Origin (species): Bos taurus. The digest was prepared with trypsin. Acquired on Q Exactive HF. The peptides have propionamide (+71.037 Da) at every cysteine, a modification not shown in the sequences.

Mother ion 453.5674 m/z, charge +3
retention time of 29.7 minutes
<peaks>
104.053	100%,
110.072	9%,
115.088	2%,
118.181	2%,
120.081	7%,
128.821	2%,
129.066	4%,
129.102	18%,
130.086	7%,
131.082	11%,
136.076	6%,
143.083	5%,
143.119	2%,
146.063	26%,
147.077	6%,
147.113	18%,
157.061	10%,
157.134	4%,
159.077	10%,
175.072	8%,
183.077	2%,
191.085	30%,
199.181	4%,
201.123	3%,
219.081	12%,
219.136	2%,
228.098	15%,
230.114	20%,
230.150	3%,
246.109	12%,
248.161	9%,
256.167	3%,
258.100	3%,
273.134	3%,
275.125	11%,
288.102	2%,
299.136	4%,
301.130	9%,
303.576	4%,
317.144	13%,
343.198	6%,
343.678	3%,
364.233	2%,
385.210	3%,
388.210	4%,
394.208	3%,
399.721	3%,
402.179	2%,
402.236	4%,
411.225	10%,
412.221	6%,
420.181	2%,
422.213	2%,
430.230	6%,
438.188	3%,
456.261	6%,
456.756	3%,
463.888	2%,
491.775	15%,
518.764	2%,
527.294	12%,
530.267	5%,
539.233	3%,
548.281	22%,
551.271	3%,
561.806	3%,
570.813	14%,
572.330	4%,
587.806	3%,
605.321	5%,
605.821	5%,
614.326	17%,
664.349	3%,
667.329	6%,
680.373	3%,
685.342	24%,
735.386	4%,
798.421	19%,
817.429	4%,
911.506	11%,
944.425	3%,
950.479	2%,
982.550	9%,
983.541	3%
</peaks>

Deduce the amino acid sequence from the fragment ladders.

At charge 3+, a precursor m/z of 453.5674 gives a neutral mass of 1357.680 Da.

Starting from water plus a proton (19.018), the y series reads from the C-terminus:
y1 147.113: +128.095 = K
y2 248.161: +101.048 = T
y3 411.225: +163.064 = Y
y4 548.281: +137.056 = H
y5 685.342: +137.061 = H
y6 798.421: +113.079 = L/I
y7 911.506: +113.085 = L/I
y8 982.550: +71.044 = A
Whole peptide (MH+) minus the last y ion: 376.14 = a gap, left open

So far the sequence reads [376.14]ALLHHYTK, with masses in place of the unread parts. Read L as L or I.

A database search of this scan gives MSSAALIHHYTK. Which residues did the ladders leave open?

MSSA accounts for the 376.14 gap (calc. 376.142).
Peptide mass: 1357.681 Da (calculated).

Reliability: high, 99%
Matched peaks: 147.113: y1 +K, 248.161: y2 +T, 411.225: y3 +Y, 548.281: y4 +H, 685.342: y5 +H, 798.421: y6 +I, 399.721: y6²⁺, 911.506: y7 +L, 456.261: y7²⁺, 982.550: y8 +A, 491.775: y8²⁺, 527.294: y9²⁺ +A, 570.813: y10²⁺ +S, 614.326: y11²⁺ +S, 219.081: b2 +MS, 129.102: y1-H2O, 130.086: y1-NH3, 230.150: y2-H2O, 530.267: y4-H2O, 667.329: y5-H2O, 561.806: y10-H2O²⁺, 605.321: y11-H2O²⁺, 605.821: y11-NH3²⁺, 288.102: b3-H2O, 191.085: a2, 115.088: internal AA-CO, 131.082: internal SA-CO, 143.083: internal AA, 147.077: internal SS-CO, 157.061: internal SS-H2O, 159.077: internal SA, 175.072: internal SS, 228.098: internal SSA-H2O, 230.114: internal SAA, 246.109: internal SSA, 256.167: internal AAL, 273.134: internal HY-CO, 275.125: internal HH, 301.130: internal HY, 317.144: internal SSAA, 343.198: internal SAAL, 364.233: internal LIH, 388.210: internal IHH, 402.179: internal HYT, 438.188: internal HHY, 539.233: internal HHYT, 551.271: internal IHHY, 104.053: imm M, 110.072: imm H, 136.076: imm Y